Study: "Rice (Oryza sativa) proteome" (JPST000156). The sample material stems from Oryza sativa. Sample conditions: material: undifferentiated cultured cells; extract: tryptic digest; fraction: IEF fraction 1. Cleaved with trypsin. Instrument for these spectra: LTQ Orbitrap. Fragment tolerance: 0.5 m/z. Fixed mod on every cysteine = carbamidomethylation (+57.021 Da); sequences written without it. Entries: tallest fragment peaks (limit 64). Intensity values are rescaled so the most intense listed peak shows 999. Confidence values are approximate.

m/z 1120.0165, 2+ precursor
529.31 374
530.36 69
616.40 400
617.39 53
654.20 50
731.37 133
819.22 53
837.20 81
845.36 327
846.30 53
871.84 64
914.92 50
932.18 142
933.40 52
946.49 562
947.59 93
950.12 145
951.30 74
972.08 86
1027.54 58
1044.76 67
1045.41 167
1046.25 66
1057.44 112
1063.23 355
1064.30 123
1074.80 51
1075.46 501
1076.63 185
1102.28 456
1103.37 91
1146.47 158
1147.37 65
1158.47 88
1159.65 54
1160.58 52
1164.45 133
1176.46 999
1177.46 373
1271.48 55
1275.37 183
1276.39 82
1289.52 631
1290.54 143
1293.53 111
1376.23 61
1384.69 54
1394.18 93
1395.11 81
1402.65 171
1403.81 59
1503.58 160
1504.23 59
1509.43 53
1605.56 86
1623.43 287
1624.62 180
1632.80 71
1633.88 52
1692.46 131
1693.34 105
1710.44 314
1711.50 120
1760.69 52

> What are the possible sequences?
YDSLQETLLTETNDSPQER
Confidence: 99%
Lower-ranked matches: none

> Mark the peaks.
| m/z | ion |
|---|---|
| 529.31 | y4 |
| 616.40 | y5 |
| 731.37 | y6 |
| 845.36 | y7 |
| 946.49 | y8 |
| 1075.46 | y9 |
| 1176.46 | y10 |
| 1289.52 | y11 |
| 1402.65 | y12 |
| 1503.58 | y13 |
| 1632.80 | y14 |
| 1760.69 | y15 |
| 837.20 | b7 |
| 950.12 | b8 |
| 1063.23 | b9 |
| 1164.45 | b10 |
| 1293.53 | b11 |
| 1710.44 | b15 |
| 1057.44 | y9-18 |
| 1158.47 | y10-18 |
| 1271.48 | y11-18 |
| 1384.69 | y12-18 |
| 871.84 | y15-18^2 |
| 972.08 | y17-18^2 |
| 819.22 | b7-18 |
| 1045.41 | b9-18 |
| 1146.47 | b10-18 |
| 1275.37 | b11-18 |
| 1605.56 | b14-18 |
| 530.36 | y4 iso1 |
| 617.39 | y5 iso1 |
| 846.30 | y7 iso1 |
| 947.59 | y8 iso1 |
| 951.30 | b8 iso1 |
| 1046.25 | b9-18 iso1 |
| 1064.30 | b9 iso1 |
| 1076.63 | y9 iso1 |
| 1159.65 | y10-18 iso1 |
| 1177.46 | y10 iso1 |
| 1276.39 | b11-18 iso1 |
| 1290.54 | y11 iso1 |
| 1403.81 | y12 iso1 |
| 1633.88 | y14 iso1 |
| 1711.50 | b15 iso1 |

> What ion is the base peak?
The signal at m/z 1176.46 corresponds to y10, namely the last 10 residues (TETNDSPQER), charge 1+.

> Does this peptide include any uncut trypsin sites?
No, none.

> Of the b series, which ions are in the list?
b7, b8, b9, b10, b11 and b15.

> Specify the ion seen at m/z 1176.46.
At m/z 1176.46: y10, corresponding to the last 10 residues (TETNDSPQER), charge 1+.